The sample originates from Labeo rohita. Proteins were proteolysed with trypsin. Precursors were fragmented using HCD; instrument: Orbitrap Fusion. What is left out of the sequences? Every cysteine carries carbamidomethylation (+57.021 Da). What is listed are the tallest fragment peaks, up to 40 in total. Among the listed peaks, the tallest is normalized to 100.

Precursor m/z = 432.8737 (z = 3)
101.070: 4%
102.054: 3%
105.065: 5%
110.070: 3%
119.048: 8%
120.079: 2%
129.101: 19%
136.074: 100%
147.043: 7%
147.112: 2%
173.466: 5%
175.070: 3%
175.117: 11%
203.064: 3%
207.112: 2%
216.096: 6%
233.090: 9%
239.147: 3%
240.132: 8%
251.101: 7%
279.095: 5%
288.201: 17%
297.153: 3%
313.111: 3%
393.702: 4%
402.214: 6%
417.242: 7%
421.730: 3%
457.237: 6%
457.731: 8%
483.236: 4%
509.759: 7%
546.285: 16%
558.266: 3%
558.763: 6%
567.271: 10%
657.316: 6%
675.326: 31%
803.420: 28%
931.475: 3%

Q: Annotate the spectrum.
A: {"175.117": "y1 +R", "288.201": "y2 +L", "417.242": "y3 +E", "546.285": "y4 +E", "675.326": "y5 +E", "803.420": "y6 +K", "402.214": "y6^2", "931.475": "y7 +Q", "509.759": "y8^2 +S", "567.271": "y9^2 +D", "279.095": "b2 +YD", "657.316": "y5-H2O", "393.702": "y6-NH3^2", "457.237": "y7-H2O^2", "457.731": "y7-NH3^2", "558.266": "y9-H2O^2", "558.763": "y9-NH3^2", "251.101": "a2", "175.070": "int(DS-CO)", "203.064": "int(DS)", "216.096": "int(SQ)", "101.070": "imm Q", "102.054": "imm E", "136.074": "imm Y"}

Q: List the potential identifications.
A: YDSQKEEELR 99%

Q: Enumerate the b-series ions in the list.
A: b2.